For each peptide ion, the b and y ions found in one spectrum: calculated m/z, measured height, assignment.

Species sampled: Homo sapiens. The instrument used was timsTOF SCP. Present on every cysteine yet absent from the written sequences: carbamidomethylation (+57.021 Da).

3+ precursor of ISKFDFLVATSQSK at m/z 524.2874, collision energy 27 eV
362.203[94] (y_3)
449.235[74] (y_4)
475.771[9] (b_8++)
550.283[100] (y_5)
591.314[11] (b_5)
621.320[38] (y_6)
720.389[84] (y_7)
729.385[85] (y_13++)
738.382[78] (b_6)
851.466[25] (b_7)

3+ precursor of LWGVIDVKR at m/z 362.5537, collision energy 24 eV
300.171[18] (b_2)
357.192[100] (b_3)
402.282[34] (y_3)
517.309[64] (y_4)
630.393[59] (y_5)
786.483[53] (y_7)

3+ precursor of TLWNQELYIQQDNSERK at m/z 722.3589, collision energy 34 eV
215.139[74] (b_2)
303.214[15] (y_2)
401.218[82] (b_3)
432.257[48] (y_3)
515.261[59] (b_4)
519.289[52] (y_4)
633.331[47] (y_5)
640.815[67] (y_10++)
643.320[15] (b_5)
697.357[92] (y_11++)
748.358[27] (y_6)
761.878[28] (y_12++)
772.362[42] (b_6)
825.908[78] (y_13++)
876.417[50] (y_7)
882.929[100] (y_14++)
885.446[41] (b_7)
975.969[69] (y_15++)
1004.476[69] (y_8)
1117.560[53] (y_9)
1161.594[57] (b_9)
1280.623[31] (y_10)
1393.707[25] (y_11)

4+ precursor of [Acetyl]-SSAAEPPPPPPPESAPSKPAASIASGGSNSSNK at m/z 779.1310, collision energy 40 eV
288.119[66] (b_3)
359.156[44] (b_4)
488.199[49] (b_5)
549.263[59] (y_5)
674.329[76] (y_15++)
682.304[100] (b_7)
693.316[47] (y_7)
750.338[65] (y_8)
837.370[75] (y_9)
908.407[26] (y_10)
1119.553[55] (y_24++)
1168.080[66] (y_25++)

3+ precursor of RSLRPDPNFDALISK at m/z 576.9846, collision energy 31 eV
234.145[24] (y_2)
347.229[28] (y_3)
363.206[100] (b_6++)
460.313[26] (y_4)
468.754[24] (b_8++)
502.774[20] (y_9++)
513.326[21] (b_4)
531.350[18] (y_5)
542.288[18] (b_9++)
599.802[71] (b_10++)
608.814[35] (y_11++)
610.378[37] (b_5)
635.320[45] (b_11++)
646.377[27] (y_6)
691.862[55] (b_12++)
725.405[37] (b_6)
743.407[19] (y_13++)
748.404[40] (b_13++)
791.920[24] (b_14++)
793.445[14] (y_7)
1004.541[13] (y_9)

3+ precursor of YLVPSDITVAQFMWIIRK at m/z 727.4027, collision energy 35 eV
277.155[52] (b_2)
303.214[52] (y_2)
376.223[57] (b_3)
416.298[41] (y_3)
529.382[55] (y_4)
715.461[52] (y_5)
902.993[63] (y_15++)
952.527[100] (y_16++)

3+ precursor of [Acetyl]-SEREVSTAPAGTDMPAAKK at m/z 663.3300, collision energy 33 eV
346.245[77] (y_3)
514.335[89] (y_5)
543.784[100] (y_11++)
544.236[63] (b_4)
579.303[92] (y_12++)
643.305[59] (b_5)
645.375[60] (y_6)
831.384[80] (b_7)
902.421[53] (b_8)
918.471[47] (y_9)
989.508[28] (y_10)
1086.561[29] (y_11)

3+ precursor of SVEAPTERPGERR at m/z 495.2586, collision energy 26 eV
331.220[82] (y_2)
387.187[56] (b_4)
450.244[83] (y_7++)
500.768[75] (y_8++)
549.294[78] (y_9++)
584.813[57] (y_10++)
649.334[100] (y_11++)
899.481[6] (y_7)

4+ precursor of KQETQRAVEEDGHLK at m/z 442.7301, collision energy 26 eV
227.642[55] (y_4++)
349.677[55] (y_6++)
386.209[42] (b_6++)
397.256[24] (y_3)
414.198[48] (y_7++)
421.728[20] (b_7++)
454.277[30] (y_4)
471.262[66] (b_8++)
499.251[32] (y_9++)
535.783[51] (b_9++)
569.304[100] (y_5)
577.302[55] (y_10++)
600.304[24] (b_10++)
615.310[49] (b_5)
657.818[59] (b_11++)
686.329[28] (b_12++)
691.855[51] (y_12++)
698.347[43] (y_6)
926.458[32] (y_8)

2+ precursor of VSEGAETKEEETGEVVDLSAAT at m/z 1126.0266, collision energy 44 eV
316.150[44] (b_3)
349.172[48] (y_4)
444.209[48] (b_5)
462.256[99] (y_5)
573.251[45] (b_6)
577.283[100] (y_6)
674.299[37] (b_7)
676.351[45] (y_7)
775.420[23] (y_8)
802.394[38] (b_8)
931.437[36] (b_9)
961.484[51] (y_10)
1060.479[38] (b_10)
1062.531[26] (y_11)
1189.522[28] (b_11)
1476.634[43] (b_14)
1674.771[18] (b_16)